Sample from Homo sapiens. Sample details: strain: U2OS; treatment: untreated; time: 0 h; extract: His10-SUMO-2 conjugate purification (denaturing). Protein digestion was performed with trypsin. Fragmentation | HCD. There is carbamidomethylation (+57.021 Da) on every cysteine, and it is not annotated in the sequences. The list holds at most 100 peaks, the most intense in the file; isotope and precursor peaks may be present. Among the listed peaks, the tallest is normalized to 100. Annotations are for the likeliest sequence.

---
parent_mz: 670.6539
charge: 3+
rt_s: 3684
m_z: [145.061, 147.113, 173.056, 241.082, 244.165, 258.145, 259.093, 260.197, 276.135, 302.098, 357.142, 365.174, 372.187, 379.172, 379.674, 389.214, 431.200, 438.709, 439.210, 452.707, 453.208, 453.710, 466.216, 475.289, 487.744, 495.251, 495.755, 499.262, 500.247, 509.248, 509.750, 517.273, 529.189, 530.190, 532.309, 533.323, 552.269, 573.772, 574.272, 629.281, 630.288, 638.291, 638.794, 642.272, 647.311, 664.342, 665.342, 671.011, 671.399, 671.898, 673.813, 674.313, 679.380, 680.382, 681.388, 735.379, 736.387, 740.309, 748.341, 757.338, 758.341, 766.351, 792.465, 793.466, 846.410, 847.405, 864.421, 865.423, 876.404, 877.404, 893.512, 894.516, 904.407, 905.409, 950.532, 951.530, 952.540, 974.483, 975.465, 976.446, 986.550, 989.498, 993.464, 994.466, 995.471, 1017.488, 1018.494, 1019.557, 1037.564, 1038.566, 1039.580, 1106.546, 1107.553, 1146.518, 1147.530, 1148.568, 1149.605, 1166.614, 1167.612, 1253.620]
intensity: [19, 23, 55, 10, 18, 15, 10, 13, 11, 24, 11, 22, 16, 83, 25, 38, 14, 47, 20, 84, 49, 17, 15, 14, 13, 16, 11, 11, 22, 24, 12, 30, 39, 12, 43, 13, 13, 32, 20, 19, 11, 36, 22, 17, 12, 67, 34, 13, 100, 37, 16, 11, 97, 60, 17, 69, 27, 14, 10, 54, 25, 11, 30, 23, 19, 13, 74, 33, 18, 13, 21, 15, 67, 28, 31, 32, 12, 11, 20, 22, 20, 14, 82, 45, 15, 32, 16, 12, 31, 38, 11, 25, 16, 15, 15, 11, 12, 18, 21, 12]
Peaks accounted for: a1 (145.061), y1 (147.113), b1 (173.056), int EE-18 (241.082), y2-17 (258.145), int EE (259.093), int QF (276.135), y3-17 (372.187), b5^2+ (379.172), b5^2+ isotope (379.674), y3 (389.214), b6^2+ (452.707), b6^2+ isotope (453.208), b6^2+ 2nd isotope (453.710), b3 (466.216), y4-18 (499.262), y4-17 (500.247), b7^2+ (509.248), b7^2+ isotope (509.750), y4 (517.273), b8^2+ (573.772), b8^2+ isotope (574.272), b4 (629.281), b4 isotope (630.288), b9^2+ (638.291), b9^2+ isotope (638.794), y5-17 (647.311), y5 (664.342), y5 isotope (665.342), b10^2+ (673.813), b10^2+ isotope (674.313), y6 (735.379), y6 isotope (736.387), b5-17 (740.309), b5 (757.338), b5 isotope (758.341), y7-18 (846.410), y7 (864.421), y7 isotope (865.423), b6 (904.407), b6 isotope (905.409), y8-17 (976.446), a7 (989.498), y8 (993.464), y8 isotope (994.466), y8 2nd isotope (995.471), b7 (1017.488), b7 isotope (1018.494), y9 (1106.546), y9 isotope (1107.553), y10 (1253.620)
Sequences that fit:
- (+43.01)-EHRYQFLEEAFQNQK: 50%
- (+43.01)-EHRYQFIEEAFQNQK: 50%
Leucine and isoleucine cannot be told apart here.